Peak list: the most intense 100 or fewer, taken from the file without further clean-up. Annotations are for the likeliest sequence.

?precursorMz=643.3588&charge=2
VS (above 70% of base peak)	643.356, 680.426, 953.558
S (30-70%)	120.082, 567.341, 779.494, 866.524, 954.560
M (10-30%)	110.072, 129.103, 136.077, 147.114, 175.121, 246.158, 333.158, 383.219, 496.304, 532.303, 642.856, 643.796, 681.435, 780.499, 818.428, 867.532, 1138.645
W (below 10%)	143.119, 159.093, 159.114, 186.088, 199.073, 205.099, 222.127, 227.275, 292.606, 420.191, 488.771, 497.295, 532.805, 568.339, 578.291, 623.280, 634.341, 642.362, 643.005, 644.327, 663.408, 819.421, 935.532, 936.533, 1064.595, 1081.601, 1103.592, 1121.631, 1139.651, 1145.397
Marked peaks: y9 = 953.558, y6 = 680.426, prec++ = 643.356, y8 = 866.524, F immonium = 120.082, y5 = 567.341, y7 = 779.494, y9 iso1 = 954.560, H immonium = 110.072, y1 = 175.121, y3 = 383.219, y8 iso1 = 867.532, b3 = 333.158, y6 iso1 = 681.435, y4 = 496.304, y11 = 1138.645, y7 iso1 = 780.499, y2 = 246.158, b2 = 205.099, internal GQ = 186.088, y10-NH3 = 1064.595, y11 iso1 = 1139.651, y9-NH3 = 936.533, y5 iso1 = 568.339, b4 = 420.191
Peptide matches:
  FGQSSVLAIHAR | 99%
Monoisotopic mass: 1284.6939 Da
Precursor error: +7.1 ppm
Matched intensity: 76%
Bonds covered: 11 of 11
Protein: Zinc finger protein 768 (ZNF768, Q9H5H4)
Residues: 438-449
Species: Homo sapiens
Residues whose order the peaks leave open: none

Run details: The sample comes from Homo sapiens. The sample: material: RNA pull-down eluate; treatment: bait: biotinylated sense HILPS RNA. For digestion, trypsin was used. Instrument = Q Exactive; fragmentation = HCD.